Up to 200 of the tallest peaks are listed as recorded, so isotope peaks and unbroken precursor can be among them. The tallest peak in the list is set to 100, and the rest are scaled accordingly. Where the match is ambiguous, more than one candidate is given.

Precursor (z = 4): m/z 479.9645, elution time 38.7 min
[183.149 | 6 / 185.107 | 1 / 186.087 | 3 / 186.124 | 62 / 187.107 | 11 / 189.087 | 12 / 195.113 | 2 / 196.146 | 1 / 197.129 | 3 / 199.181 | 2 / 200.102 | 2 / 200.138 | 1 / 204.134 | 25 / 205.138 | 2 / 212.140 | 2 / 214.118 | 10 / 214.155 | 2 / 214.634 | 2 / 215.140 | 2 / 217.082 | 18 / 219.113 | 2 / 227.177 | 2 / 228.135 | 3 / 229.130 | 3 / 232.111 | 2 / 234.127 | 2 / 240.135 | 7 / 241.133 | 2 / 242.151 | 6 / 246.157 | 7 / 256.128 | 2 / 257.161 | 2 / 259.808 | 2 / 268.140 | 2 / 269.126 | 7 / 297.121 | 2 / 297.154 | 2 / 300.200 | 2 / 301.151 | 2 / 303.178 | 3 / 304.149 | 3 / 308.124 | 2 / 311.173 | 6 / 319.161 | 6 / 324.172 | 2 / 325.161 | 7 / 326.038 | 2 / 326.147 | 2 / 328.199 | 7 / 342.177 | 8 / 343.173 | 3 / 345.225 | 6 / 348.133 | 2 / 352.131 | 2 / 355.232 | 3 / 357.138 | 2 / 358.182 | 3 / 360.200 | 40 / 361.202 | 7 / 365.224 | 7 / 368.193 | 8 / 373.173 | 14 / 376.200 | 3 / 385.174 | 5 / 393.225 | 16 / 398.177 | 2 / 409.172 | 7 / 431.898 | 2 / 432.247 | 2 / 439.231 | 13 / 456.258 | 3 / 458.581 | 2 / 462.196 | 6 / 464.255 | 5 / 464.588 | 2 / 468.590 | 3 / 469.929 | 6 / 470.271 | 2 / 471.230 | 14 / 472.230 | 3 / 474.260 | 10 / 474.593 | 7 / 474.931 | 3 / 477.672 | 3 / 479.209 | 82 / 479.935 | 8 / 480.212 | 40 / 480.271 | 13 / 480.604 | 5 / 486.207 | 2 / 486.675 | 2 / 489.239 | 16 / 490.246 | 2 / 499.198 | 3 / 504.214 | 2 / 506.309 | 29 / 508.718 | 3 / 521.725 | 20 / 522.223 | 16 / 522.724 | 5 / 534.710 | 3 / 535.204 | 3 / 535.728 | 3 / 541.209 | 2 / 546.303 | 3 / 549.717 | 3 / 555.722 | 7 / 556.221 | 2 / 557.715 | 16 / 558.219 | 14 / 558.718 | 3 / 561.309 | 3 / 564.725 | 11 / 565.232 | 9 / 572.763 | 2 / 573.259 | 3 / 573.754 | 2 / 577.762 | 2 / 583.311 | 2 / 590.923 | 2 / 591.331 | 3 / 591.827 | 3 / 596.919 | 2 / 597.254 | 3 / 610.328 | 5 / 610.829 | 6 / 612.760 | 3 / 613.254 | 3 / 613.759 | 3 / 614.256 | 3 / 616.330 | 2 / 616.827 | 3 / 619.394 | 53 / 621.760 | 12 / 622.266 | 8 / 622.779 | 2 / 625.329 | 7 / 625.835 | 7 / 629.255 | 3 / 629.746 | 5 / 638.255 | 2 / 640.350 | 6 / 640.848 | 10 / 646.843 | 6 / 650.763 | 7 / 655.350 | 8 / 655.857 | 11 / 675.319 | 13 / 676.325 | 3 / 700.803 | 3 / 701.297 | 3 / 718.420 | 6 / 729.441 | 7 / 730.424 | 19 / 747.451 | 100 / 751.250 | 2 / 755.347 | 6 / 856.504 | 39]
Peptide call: KGAAQWFGVSGDWEGQR + a calcium ion in place of two protons (+37.947 Da) (site open)
Confidence: fairly high
Organism: Homo sapiens; Measured neutral mass: 1915.829 Da
Assigned peaks:
- b2, 186.124
- internal-GAA, 200.102
- b3-NH3, 240.135
- b3, 257.161
- internal-GVSG, 301.151
- y2, 303.178
- b4-NH3, 311.173
- b4, 328.199
- y3-NH3, 343.173
- y3, 360.200
- y3 M+1, 361.202
- b5-NH3, 439.231
- b5, 456.258
- y4-H2O, 471.230
- y4-H2O M+1, 472.230
- y8-H2O(2+), 477.672
- y8(2+), 486.675
- y4, 489.239
- internal-WFGV, 490.246
- y10-H2O(2+), 555.722
- y10-H2O(2+) M+1, 556.221
- y10(2+), 564.725
- y10(2+) M+1, 565.232
- b12-H2O(2+), 612.760
- b12-NH3(2+), 613.254
- b12-NH3(2+) M+1, 613.759
- b12-NH3(2+) M+2, 614.256
- b12(2+), 621.760
- b12(2+) M+1, 622.266
- y11-H2O(2+), 629.255
- y11-NH3(2+), 629.746
- y11(2+), 638.255
- y5, 675.319
- y5 M+1, 676.325

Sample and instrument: The digest was prepared with trypsin. Instrument: Q Exactive (fragmentation by HCD).